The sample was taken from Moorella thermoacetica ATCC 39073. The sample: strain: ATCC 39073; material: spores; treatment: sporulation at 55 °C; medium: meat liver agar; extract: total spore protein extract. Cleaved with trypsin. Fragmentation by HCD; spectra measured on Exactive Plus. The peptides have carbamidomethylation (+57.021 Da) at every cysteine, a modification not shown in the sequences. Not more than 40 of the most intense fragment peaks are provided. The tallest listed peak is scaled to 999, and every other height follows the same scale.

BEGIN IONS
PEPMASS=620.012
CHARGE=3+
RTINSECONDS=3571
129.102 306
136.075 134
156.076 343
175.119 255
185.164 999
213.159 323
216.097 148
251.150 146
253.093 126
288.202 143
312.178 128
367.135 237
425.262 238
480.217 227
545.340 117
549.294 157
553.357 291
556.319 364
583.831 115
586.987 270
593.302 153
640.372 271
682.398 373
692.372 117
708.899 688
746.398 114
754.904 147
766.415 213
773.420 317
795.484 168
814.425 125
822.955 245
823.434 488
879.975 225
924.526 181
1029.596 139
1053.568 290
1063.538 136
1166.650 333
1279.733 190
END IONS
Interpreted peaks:
156.08 y1 +H
312.18 y2 +R
425.26 y3 +L
553.36 y4 +K
682.40 y5 +E
795.48 y6 +L
924.53 y7 +E
1053.57 y8 +E
1166.65 y9 +L
583.83 y9 2+
1279.73 y10 +L
640.37 y10 2+
708.90 y11 2+ +H
766.42 y12 2+ +D
823.43 y13 2+ +N
549.29 y13 3+
879.98 y14 2+ +L
586.99 y14 3+
213.16 b2 +VL
692.37 b6
1063.54 b9 +LEE
814.43 y13-H2O 2+
185.16 a2
251.15 int(HL)
253.09 int(DH)
367.14 int(NDH)
480.22 int(LNDH)
Candidate: VLNDHLLEELEKLRH (99%)
Molecular formula: C82H136N24O25; Theoretical neutral mass: 1857.0108 Da; Explained intensity: 74%; Backbone bonds with an ion: 14 of 14; Order taken from the database: none